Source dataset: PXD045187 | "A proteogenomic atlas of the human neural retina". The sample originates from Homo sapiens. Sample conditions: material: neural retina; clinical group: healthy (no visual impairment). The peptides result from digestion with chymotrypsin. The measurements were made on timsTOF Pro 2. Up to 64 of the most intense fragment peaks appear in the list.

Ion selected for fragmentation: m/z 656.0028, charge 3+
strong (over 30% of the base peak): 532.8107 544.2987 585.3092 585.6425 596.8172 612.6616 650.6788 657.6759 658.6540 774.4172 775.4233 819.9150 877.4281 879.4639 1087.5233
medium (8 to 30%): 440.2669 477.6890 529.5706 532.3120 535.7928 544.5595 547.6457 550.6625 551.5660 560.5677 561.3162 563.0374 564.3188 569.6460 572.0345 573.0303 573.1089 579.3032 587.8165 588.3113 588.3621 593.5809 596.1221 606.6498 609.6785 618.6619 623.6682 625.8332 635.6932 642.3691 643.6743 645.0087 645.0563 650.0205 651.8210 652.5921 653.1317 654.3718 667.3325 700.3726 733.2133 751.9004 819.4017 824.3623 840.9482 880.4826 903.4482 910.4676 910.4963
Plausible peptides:
#1 VIDHTKGQPSEGESRNVL 0.90
PTMs: none
Elemental formula: C82H136N26O30
Monoisotopic mass: 1964.9916 Da
Precursor mass error: -2.5 ppm
Bond coverage: 6 of 17
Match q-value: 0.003
Protein's organism: Homo sapiens
Neutral mass: 1964.987 Da
Specificity: one end was not made by the enzyme
Order not shown by the fragments: V1-I2, H4-Q8, P9-S10, G12-E13, S14-L18
Identified fragments: 587.8165 [b11-H2O^2+]; 588.3113 [b11-NH3^2+]; 588.3621 [y5]; 596.8172 [b11^2+]; 650.0205 [prec-H2O^3+]; 700.3726 [y6-NH3]; 774.4172 [y7]; 819.9150 [y15^2+]; 877.4281 [y16^2+]; 879.4639 [b8]; 903.4482 [y8]; 1087.5233 [y10]